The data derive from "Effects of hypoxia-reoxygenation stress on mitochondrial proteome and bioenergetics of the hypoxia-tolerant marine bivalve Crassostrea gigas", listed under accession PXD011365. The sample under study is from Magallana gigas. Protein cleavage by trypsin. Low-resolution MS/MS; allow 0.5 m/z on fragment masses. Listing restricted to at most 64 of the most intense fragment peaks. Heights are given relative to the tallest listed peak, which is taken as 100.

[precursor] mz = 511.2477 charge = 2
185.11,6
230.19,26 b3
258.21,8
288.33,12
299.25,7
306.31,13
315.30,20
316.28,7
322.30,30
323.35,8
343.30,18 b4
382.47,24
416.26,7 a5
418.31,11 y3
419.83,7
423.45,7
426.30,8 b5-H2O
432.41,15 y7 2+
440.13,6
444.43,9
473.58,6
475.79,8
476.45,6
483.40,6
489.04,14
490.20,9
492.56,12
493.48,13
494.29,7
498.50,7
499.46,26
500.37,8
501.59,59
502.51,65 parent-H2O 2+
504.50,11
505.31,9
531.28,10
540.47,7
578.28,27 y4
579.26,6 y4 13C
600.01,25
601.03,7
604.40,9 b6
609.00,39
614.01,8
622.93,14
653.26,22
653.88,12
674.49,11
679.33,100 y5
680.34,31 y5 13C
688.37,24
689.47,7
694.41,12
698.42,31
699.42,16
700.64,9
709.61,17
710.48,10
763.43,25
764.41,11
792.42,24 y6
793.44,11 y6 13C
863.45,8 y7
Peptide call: TGAITC[Carbamidomethyl]WGR
Match confidence: confident
Elemental formula: C43H68N14O13S
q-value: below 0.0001
Stretches of unproven order: T1-G2, W7-R9